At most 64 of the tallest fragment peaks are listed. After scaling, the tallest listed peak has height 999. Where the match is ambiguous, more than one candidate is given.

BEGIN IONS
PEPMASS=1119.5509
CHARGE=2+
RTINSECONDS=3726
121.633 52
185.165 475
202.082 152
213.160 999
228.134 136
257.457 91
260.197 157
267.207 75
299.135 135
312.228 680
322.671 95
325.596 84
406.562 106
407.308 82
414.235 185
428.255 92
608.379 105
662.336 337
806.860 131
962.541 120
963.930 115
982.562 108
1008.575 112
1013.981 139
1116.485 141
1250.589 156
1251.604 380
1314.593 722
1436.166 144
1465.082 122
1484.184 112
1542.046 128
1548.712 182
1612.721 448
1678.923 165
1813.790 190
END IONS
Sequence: LVVINSPSNPTGM(ox)SYSADELK
ID confidence: 90%
Calculated monoisotopic mass: 2237.0886 Da | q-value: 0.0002 | From protein: Aminotransferase (THSYN_18730, A0A2K8UB22) | Location: 168-188
Marked peaks: 185.17 a2, 202.08 int. NS, 213.16 b2, 228.13 int. IN, 260.20 y2, 299.14 int. NSP, 312.23 b3, 414.24 int. VINS, 608.38 b6-H2O, 662.34 y6, 806.86 y15++, 1116.49 y10, 1250.59 y12-CH4SO, 1314.59 y12, 1548.71 y15-CH4SO, 1612.72 y15, 1813.79 y17

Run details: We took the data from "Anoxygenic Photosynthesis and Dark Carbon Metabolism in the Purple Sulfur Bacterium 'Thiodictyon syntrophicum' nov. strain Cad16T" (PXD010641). organism=Candidatus Thiodictyon syntrophicum str. Cad16. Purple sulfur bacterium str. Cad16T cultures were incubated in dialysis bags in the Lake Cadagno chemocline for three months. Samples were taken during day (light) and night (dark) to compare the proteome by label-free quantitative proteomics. Sample conditions: strain: Cad16T; genome: GCA_002813775.1; material: cells from in situ dialysis bag culture; medium: autotrophic Pfennig's medium II; setting: Lake Cadagno chemocline, in situ. The proteins had been digested by trypsin. Tandem mass spectra were obtained on Q Exactive by means of HCD fragmentation.